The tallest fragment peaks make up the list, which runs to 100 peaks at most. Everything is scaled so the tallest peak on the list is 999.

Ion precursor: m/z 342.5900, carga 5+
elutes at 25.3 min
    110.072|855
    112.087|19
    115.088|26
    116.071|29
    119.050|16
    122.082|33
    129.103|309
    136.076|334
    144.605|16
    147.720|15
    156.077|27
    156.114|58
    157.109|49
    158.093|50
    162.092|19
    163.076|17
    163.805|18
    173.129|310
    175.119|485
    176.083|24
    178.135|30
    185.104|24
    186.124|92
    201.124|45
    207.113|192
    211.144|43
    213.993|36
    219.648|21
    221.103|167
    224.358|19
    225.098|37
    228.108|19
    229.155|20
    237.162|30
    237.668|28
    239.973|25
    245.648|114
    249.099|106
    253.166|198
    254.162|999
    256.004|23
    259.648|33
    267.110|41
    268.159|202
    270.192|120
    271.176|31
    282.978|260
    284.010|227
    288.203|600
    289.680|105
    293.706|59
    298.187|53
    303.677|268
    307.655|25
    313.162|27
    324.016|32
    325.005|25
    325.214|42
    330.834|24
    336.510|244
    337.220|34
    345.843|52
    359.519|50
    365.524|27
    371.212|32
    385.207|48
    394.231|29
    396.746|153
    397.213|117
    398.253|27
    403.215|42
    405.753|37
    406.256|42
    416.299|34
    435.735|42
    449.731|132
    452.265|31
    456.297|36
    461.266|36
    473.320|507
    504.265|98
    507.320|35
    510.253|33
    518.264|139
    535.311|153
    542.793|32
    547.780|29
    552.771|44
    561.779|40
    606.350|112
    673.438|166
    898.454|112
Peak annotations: Imm-H (110.072), y(2) (288.203), y(4) (473.320), y(1) (175.119), Imm-Y (136.076), int. SL-CO (173.129), b(5)²⁺ (303.677), b(4)²⁺ (268.159), b(2)-NH3 (253.166), y(6) (673.438), b(4) (535.311), y(7)-H2O²⁺ (396.746), b(8)²⁺ (518.264), b(7)²⁺ (449.731), b(2) (270.192), b(5) (606.350), b(7) (898.454), int. EH-H2O (249.099), int. GK (186.124), y(5)²⁺ (293.706), b(8)³⁺ (345.843), y(1)-NH3 (158.093), y(1)-H2O (157.109), b(6)²⁺ (385.207), int. SL (201.124), b(9)-H2O²⁺ (552.771), y(7)²⁺ iso1 (406.256), int. EH (267.110), b(9)²⁺ (561.779), y(7)²⁺ (405.753), int. HS (225.098), y(8)-H2O²⁺ (461.266), y(4)-NH3 (456.297), y(6)²⁺ (337.220), y(3) (416.299), b(4)-NH3²⁺ (259.648), y(9)-H2O²⁺ (542.793), y(2)-NH3 (271.176), y(4)²⁺ (237.162), b(3) (398.253), Imm-R-NH3 (112.087), y(2)²⁺ (144.605)
Leading candidate: LRQHAYEHSLGKLR selected as M+1
Probability correct: 90%
Other candidates: none
Formula: C75H122N26O20 | Bonds covered: 12 of 13 | From protein: Perilipin-3 (PLIN3, O60664) | Taxon: Homo sapiens | Neutral mass: 1707.914 Da (M+1 peak)

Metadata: The biological material was derived from Homo sapiens. Digested with trypsin. Precursors were fragmented using HCD.